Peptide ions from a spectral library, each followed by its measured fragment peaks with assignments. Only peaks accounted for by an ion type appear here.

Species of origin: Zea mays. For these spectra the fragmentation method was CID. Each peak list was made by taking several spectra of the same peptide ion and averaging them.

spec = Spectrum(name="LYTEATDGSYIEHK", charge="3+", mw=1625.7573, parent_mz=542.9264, peakList={231.095: (161, "internal-TE"), 249.154: (383, "a2+"), 417.207: (178, "y7++"), 525.239: (467, "y9++"), 526.289: (413, "y4+"), 537.238: (253, "prec-NH3+++"), 560.758: (257, "y10++"), 616.270: (151, "y11-H2O++"), 625.282: (285, "y11++"), 675.809: (248, "y12++"), 689.352: (318, "y5+"), 748.336: (362, "y13-H2O++"), 776.384: (274, "y6+"), 833.403: (953, "y7+"), 920.392: (248, "b9-H2O+"), 948.426: (871, "y8+"), 1049.481: (999, "y9+"), 1050.471: (168, "y9+ isotope"), 1120.506: (673, "y10+")})
Confidence: secure

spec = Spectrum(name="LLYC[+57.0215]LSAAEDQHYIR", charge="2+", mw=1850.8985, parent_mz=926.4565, peakList={390.232: (212, "b3+"), 451.259: (274, "y3+"), 522.268: (240, "a4+"), 550.261: (538, "b4+"), 588.317: (336, "y4+"), 635.349: (210, "a5+"), 663.343: (253, "b5+"), 716.375: (402, "y5+"), 731.831: (429, "y12++"), 750.377: (253, "b6+"), 803.405: (133, "b7-H2O+"), 813.363: (860, "y13++"), 821.409: (172, "b7+"), 831.398: (418, "y6+"), 892.445: (178, "b8+"), 917.442: (243, "prec-H2O++"), 917.941: (302, "prec-NH3++"), 960.442: (548, "y7+"), 1031.477: (811, "y8+"), 1102.515: (505, "y9+"), 1189.547: (999, "y10+"), 1302.630: (267, "y11+")})
Confidence: secure

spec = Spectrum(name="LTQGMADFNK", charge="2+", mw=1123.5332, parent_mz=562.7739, peakList={230.112: (65, "internal-TQ"), 287.130: (53, "internal-TQG"), 400.215: (62, "b4+"), 408.221: (158, "y3+"), 446.696: (212, "y8-H2O++"), 455.701: (51, "y8++"), 497.217: (68, "y9-H2O++"), 506.230: (128, "y9++"), 523.245: (305, "y4+"), 594.283: (319, "y5+"), 708.293: (94, "y6-NH3+"), 725.317: (260, "y6+"), 782.345: (999, "y7+"), 892.389: (142, "y8-H2O+"), 893.373: (458, "y8-NH3+"), 910.401: (570, "y8+"), 994.418: (59, "y9-NH3+"), 1011.447: (339, "y9+")})
Confidence: secure

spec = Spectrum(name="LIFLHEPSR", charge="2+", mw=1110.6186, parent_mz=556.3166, peakList={227.172: (94, "b2+"), 267.109: (37, "internal-HE"), 313.151: (99, "y5++"), 342.170: (35, "y3-NH3+"), 359.198: (274, "y3+"), 369.690: (45, "y6++"), 374.237: (145, "b3+"), 443.225: (319, "y7++"), 471.216: (18, "y4-NH3+"), 488.239: (323, "y4+"), 499.765: (54, "y8++"), 511.295: (37, "internal-IFLH"), 596.386: (41, "a5+"), 607.290: (24, "y5-H2O+"), 608.270: (49, "y5-NH3+"), 624.383: (28, "b5+"), 625.295: (999, "y5+"), 721.349: (22, "y6-NH3+"), 738.378: (524, "y6+"), 753.417: (30, "b6+"), 885.445: (855, "y7+"), 998.530: (62, "y8+")})
Confidence: secure